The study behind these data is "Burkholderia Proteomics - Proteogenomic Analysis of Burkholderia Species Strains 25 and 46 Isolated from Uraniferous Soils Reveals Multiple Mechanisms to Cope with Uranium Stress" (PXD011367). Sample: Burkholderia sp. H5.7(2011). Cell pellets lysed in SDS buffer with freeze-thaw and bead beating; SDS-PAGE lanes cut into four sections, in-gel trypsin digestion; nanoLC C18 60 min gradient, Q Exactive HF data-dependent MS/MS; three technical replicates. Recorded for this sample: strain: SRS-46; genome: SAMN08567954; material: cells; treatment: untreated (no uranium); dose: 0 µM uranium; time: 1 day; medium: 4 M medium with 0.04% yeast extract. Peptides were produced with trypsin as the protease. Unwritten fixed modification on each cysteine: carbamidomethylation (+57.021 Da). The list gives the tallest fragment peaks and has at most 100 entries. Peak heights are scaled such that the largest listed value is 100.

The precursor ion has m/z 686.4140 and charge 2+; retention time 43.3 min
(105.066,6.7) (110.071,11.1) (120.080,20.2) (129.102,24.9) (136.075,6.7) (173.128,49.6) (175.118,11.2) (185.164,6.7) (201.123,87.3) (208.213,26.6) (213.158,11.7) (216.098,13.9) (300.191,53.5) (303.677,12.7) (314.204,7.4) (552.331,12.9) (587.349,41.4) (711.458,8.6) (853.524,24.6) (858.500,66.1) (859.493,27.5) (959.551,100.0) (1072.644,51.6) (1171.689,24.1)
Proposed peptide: TVVLTGTLPTLTR (confidence 99%)
Formula: C61H110N16O19
Calculated mass: 1370.8133 Da
Precursor mass error: +0.1 ppm
Matched intensity: 61%
Bonds covered: 6 of 12
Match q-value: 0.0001
Source protein: DNA ligase (ligA, A0A2S8IZ39)
Protein positions: 619-631
Neutral mass: 1370.813 Da
Fragment ions: 959.551 -> y9, 201.123 -> b2, 858.500 -> y8, 300.191 -> b3, 173.128 -> a2, 587.349 -> y5, 213.158 -> int VL, 175.118 -> y1, 314.204 -> int VLT, 185.164 -> int VL-CO